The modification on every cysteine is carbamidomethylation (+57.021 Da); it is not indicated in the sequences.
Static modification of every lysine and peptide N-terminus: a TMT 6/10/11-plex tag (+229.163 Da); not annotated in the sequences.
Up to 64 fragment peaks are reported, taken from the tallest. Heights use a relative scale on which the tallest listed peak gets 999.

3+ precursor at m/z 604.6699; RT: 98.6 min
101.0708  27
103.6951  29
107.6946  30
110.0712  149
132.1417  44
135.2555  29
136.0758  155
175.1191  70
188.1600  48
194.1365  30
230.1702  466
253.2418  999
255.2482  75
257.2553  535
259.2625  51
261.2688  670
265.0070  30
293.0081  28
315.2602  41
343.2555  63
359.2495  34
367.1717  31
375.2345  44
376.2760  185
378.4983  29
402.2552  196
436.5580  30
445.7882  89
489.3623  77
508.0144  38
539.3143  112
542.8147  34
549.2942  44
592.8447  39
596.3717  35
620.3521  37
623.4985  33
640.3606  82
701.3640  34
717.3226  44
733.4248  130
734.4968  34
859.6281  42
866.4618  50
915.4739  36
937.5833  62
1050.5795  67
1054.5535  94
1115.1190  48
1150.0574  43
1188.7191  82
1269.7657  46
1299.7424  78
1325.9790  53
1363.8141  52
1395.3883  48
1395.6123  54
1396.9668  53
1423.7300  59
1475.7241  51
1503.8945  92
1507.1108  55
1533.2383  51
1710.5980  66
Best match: TAHTLYYEDLK, probability 0.98
Mods: only the fixed ones
Intensity explained: 25%
Cleavages seen: 6 of 10
Species: Mytilus galloprovincialis
Matched peaks:
imm(H)	110.07
imm(Y)	136.08
tag ion	230.17
y(1)-NH3	359.25
y(1)	376.28
b(2)	402.26
y(2)	489.36
b(3)	539.31
b(4)	640.36
y(4)	733.42

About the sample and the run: Material from Mytilus galloprovincialis was analysed. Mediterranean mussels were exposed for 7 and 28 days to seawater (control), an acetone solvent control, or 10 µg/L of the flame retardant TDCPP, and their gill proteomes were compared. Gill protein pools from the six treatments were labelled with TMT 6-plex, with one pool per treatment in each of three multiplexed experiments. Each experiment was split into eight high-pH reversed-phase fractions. The sample: run type: fraction series; material: gills; mixed conditions: control, solvent control (acetone) and TDCPP 10 µg/L at 7 and 28 days; extract: high pH reversed-phase peptide fraction; fraction: fraction 6. Proteins were cut into peptides with trypsin. Tandem mass spectra were obtained on LTQ Orbitrap Elite.